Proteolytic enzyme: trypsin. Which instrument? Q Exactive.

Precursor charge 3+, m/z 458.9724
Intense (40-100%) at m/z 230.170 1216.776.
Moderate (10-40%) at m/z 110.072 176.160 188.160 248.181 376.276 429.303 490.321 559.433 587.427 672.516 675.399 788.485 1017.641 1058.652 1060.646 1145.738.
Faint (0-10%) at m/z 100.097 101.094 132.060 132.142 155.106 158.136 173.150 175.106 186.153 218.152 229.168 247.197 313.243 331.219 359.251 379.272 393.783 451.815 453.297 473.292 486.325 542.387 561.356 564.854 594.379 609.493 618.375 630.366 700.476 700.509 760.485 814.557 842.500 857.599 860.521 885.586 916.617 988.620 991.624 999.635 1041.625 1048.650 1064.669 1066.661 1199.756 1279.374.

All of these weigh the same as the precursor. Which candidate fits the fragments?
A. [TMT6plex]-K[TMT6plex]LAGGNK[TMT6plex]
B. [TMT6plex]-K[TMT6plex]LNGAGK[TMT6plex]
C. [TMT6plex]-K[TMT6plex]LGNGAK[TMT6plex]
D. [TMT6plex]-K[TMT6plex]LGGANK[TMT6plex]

[TMT6plex]-K[TMT6plex]LGGANK[TMT6plex], option D. Matched b and y ions stand at 8 for A, 8 for B, 8 for C and 12 for D.

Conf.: near certain, 99%
Explained peaks: intact tag (230.170); y1-NH3 (359.251); y1 (376.276); b3(2+) (379.272); prec-NH3(3+) (453.297); y2-NH3 (473.292); y2 (490.321); a1 (559.433); y3 (561.356); b1 (587.427); y4 (618.375); a2 (672.516); y5 (675.399); b2 (700.509); y6 (788.485); b4 (814.557); a5 (857.599); b5 (885.586); b6 (999.635)